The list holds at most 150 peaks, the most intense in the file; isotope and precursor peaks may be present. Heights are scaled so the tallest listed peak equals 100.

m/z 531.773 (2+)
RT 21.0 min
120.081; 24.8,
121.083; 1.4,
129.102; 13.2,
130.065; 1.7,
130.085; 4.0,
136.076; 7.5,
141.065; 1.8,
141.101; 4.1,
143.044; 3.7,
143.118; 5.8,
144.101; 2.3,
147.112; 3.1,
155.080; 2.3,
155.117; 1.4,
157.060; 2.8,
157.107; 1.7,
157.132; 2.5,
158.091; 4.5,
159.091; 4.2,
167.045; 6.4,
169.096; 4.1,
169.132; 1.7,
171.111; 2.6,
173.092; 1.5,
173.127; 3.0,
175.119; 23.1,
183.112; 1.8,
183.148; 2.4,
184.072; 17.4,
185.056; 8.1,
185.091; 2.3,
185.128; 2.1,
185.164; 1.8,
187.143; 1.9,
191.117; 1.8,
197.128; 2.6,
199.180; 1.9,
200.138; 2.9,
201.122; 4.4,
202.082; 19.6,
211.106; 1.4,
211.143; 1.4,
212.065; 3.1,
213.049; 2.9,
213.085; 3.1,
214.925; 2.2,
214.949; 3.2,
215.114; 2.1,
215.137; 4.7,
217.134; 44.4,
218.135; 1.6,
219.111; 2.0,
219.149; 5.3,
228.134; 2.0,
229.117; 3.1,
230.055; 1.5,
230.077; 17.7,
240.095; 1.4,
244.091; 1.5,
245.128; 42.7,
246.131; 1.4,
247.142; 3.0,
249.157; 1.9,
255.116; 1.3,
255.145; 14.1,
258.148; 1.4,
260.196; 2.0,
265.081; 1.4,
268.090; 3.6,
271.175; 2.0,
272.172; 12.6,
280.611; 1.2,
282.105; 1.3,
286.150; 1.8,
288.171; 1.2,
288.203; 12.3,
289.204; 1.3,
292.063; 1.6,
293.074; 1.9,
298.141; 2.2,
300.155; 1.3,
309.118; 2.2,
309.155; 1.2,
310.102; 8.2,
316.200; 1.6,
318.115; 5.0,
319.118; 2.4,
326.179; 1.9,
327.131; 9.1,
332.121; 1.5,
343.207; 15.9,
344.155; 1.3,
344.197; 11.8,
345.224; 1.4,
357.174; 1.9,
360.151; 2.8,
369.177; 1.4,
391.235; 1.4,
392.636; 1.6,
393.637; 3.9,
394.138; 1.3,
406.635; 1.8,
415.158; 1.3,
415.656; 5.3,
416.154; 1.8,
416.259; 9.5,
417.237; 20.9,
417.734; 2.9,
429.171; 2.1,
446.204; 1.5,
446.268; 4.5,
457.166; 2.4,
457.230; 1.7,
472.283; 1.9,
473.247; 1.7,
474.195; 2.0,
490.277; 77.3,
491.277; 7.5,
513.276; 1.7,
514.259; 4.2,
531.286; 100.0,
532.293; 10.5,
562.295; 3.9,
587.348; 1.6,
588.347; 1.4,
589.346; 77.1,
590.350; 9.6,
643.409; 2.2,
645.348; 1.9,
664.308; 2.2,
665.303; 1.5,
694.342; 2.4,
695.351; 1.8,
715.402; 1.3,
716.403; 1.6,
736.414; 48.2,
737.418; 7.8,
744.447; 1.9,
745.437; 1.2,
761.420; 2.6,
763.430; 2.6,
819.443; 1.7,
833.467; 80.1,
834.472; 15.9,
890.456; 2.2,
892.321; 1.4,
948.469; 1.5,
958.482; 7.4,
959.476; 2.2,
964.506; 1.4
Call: NDPFVFAPR
Assignment confidence: very strong, 99%
Competing matches: none
Mods: none
Calculated monoisotopic mass: 1061.5294 Da
Explained intensity: 61%
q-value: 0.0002
Neutral mass: 1061.531 Da
Residues whose order the peaks leave open: N1-D2
Fragment ions:
175.119: y1 +R
272.172: y2 +P
343.207: y3 +A
490.277: y4 +F
589.346: y5 +V
736.414: y6 +F
833.467: y7 +P
417.237: y7^2
230.077: b2 +ND
327.131: b3 +P
474.195: b4 +F
157.107: y1-H2O
158.091: y1-NH3
255.145: y2-NH3
326.179: y3-NH3
473.247: y4-NH3
212.065: b2-H2O
213.049: b2-NH3
309.118: b3-H2O
310.102: b3-NH3
202.082: a2
446.204: a4
141.101: int(AP-CO)
169.096: int(AP)
185.091: int(DP-CO)
191.117: int(FA-CO)
213.085: int(DP)
217.134: int(PF-CO)
219.111: int(FA)
219.149: int(FV-CO)
245.128: int(PF)
247.142: int(FV)
344.197: int(PFV)
120.081: imm F
121.083: imm F iso1
218.135: int(PF-CO) iso1
246.131: int(PF) iso1
417.734: y7^2 iso1
491.277: y4 iso1
590.350: y5 iso1
737.418: y6 iso1
834.472: y7 iso1

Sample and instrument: Protease used: trypsin. Fragmentation: HCD; instrument: Q Exactive HF.